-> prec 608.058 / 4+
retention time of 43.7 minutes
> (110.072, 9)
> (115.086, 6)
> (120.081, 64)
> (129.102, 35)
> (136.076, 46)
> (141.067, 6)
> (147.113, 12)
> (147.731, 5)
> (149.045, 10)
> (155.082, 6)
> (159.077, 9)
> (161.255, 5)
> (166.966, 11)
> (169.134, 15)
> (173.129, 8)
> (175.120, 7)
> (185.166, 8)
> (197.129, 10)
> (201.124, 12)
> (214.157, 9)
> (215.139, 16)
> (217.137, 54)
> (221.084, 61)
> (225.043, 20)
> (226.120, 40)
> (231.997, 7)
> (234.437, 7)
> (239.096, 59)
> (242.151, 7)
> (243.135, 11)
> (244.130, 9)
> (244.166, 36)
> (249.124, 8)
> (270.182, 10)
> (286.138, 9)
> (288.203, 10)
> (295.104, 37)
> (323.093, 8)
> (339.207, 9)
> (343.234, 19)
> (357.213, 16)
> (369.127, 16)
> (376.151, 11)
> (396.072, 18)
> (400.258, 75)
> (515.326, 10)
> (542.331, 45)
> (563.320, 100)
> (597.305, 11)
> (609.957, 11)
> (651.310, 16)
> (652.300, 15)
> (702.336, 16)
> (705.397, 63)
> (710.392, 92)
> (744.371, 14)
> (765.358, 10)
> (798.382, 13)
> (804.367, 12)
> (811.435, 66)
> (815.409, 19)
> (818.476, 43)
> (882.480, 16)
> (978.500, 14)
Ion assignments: 563.320 [y5], 710.392 [y6], 400.258 [y4], 811.435 [y7], 120.081 [imm F], 136.076 [imm Y], 129.102 [y1-H2O], 343.234 [y3], 882.480 [y8], 651.310 [b12-H2O++], 978.500 [y9-H2O], 147.113 [y1], 765.358 [b14-NH3++], 214.157 [a2], 110.072 [imm H], 242.151 [b2]
Putative peptide: QLTLQHHMGSADLNATFYGPVK at M+1 - 85%
Modifications: none; Elemental formula: C108H166N30O32S; Theoretical neutral mass: 2427.2005 Da; Matched intensity: 41%; Taxon: Homo sapiens

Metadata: The biological source of the sample is Homo sapiens. The peptides come from proteins digested with trypsin. The method of fragmentation was HCD.